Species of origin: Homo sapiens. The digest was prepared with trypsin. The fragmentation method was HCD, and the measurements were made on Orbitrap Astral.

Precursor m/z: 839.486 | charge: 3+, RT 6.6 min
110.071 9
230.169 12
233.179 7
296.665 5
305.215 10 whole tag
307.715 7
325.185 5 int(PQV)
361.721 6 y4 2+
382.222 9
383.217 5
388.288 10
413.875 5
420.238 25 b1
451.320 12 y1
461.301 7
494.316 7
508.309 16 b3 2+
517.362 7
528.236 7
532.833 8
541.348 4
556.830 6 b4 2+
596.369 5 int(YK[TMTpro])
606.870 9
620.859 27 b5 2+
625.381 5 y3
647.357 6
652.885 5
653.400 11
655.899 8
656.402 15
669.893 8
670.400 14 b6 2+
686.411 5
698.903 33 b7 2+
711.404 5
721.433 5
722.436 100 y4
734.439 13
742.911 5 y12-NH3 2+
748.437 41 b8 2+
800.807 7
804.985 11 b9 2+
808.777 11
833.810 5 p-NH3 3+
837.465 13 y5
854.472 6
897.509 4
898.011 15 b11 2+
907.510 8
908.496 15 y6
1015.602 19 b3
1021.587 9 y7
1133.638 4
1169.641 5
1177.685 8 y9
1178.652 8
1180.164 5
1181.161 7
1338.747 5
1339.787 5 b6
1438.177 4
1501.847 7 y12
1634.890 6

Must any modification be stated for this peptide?
Yes: a TMTpro tag on the N-terminus, a TMTpro tag on K3 and a TMTpro tag on K15.

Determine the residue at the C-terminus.
K, that is, lysine.

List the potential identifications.
[TMTpro]-DYK[TMTpro]PQVGVIADPSSK[TMTpro], 99%

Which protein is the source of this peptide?
Collagen alpha-1(XII) chain (COL12A1, Q99715), residues 2603 to 2617.